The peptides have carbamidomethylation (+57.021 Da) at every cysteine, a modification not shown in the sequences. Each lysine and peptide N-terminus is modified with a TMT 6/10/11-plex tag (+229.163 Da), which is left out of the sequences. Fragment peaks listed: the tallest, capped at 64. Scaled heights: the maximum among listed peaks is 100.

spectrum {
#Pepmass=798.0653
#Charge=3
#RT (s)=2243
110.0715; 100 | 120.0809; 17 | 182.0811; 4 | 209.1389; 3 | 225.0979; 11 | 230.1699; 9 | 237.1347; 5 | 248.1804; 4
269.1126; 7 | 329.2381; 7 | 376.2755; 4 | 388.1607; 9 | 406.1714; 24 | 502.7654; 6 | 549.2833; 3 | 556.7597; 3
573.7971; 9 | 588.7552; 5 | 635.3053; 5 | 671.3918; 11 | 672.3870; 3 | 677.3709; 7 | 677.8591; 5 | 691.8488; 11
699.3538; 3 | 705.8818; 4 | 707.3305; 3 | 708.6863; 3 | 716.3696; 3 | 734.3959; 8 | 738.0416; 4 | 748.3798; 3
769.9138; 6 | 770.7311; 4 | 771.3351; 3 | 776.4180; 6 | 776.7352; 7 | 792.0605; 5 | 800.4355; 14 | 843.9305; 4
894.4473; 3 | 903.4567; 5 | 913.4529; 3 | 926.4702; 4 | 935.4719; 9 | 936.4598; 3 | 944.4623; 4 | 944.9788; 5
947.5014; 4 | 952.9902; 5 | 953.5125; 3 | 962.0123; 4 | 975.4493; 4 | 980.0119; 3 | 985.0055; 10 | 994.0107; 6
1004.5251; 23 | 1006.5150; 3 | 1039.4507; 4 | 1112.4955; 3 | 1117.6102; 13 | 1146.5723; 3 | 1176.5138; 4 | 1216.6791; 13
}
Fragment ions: y1 +Y 182.08, y2 +S 269.11, y3 +H 406.17, y6 +TTV 707.33, y9 +GQM[Oxidation] 1039.45, y10 +H 1176.51, y10^2+ 588.76, b1 +V 329.24, b4 +LND 671.39, b5 +E 800.44, b6 +F 947.50, b7 +G 1004.53, b8 +I 1117.61, b9 +V 1216.68, b10^2+ +H 677.37, b11^2+ +G 705.88, b12^2+ +Q 769.91, b16^2+ 994.01, y3-H2O 388.16, y9-CH4SO 975.45, y10-CH4SO^2+ 556.76, b15-H2O^2+ 935.47, b16-H2O^2+ 985.01, parent-CH4SO^3+ 776.74, parent-H2O^3+ 792.06, internal-VH-CO 209.14, internal-HS 225.10, internal-VH 237.13, immonium H 110.07, immonium F 120.08, whole tag 230.17
Interpretation: VLNDEFGIVHGQM[Oxidation]TTVHSY
Confidence: confident, 99%
Theoretical neutral mass: 2391.1732 Da; Precursor mass error: +0.4 ppm; Share of listed intensity explained: 72%; Cleavages seen: 14 of 18; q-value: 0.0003; Species: Oceanidesulfovibrio marinus; Observed mass: 2391.174 Da

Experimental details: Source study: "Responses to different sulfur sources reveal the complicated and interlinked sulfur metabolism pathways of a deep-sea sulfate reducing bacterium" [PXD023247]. The biological source of the sample is Oceanidesulfovibrio marinus. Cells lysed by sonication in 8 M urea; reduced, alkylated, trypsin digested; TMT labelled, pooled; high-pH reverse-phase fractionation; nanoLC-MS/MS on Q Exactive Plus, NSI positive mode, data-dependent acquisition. Proteins were proteolysed with trypsin. Run on Q Exactive Plus, fragmented with HCD.